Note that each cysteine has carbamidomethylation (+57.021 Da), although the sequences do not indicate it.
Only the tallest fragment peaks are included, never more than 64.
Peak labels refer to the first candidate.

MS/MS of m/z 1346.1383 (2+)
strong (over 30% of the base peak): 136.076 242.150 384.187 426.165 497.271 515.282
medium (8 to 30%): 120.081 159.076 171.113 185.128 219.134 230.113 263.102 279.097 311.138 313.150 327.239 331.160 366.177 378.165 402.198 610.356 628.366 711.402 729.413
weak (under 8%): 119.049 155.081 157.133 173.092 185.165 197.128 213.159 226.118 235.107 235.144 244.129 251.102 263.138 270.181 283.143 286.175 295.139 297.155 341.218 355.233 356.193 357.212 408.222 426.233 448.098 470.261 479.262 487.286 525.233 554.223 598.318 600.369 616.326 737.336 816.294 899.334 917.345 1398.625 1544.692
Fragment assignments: y2 +LS (219.13) | b2 +SA (159.08) | b3 +A (230.11) | b4 +T (331.16) | b5 +A (402.20) | b6 +L (515.28) | b7 +L (628.37) | b8 +T (729.41) | b4-H2O (313.15) | b5-H2O (384.19) | b6-H2O (497.27) | b7-H2O (610.36) | b8-H2O (711.40) | b15-H2O (1398.63) | a6 (487.29) | a7 (600.37) | internal-AT-H2O (155.08) | internal-AL-CO (157.13) | internal-IG (171.11) | internal-AT (173.09) | internal-AL (185.13) | internal-VI-CO (185.17) | internal-VI (213.16) | internal-AAT-H2O (226.12) | internal-AY (235.11) | internal-YV-CO (235.14) | internal-IGA (242.15) | internal-AAT (244.13) | internal-DY-CO (251.10) | internal-FD (263.10) | internal-YV (263.14) | internal-VIG (270.18) | internal-DY (279.10) | internal-YF-CO (283.14) | internal-TAL (286.18) | internal-YF (311.14) | internal-VIGA (341.22) | internal-IGAL (355.23) | internal-ATAL (357.21) | internal-DYV (378.17) | internal-YFD (426.17) | internal-FDYV (525.23) | imm(F) (120.08) | imm(Y) (136.08)
Ranking:
- SAATALLTGEDADEAGAYFDYVIGALS, good
PTMs: none
Chemical formula: C119H179N27O44
Monoisotopic mass: 2690.2599 Da
Precursor mass error: +0.8 ppm
Share of listed intensity explained: 83%
Bonds covered: 8 of 26
From protein: Allophycocyanin alpha chain (apcA, P06112)
Residues: 135-161
Species: Synechococcus sp.
Neutral mass: 2690.262 Da
Order not shown by the fragments: S1-A2, G9-A25, L26-S27

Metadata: Taxon: Synechococcus elongatus PCC 7942 = FACHB-805. Conditions of this sample: strain: PCC 7942; material: isolated thylakoid membranes; genotype: wild type; medium: BG11; treatment: growth light (40 µmol photons m-2 s-1); time: 14 days. Digested with trypsin. What were the spectra measured on? Q Exactive.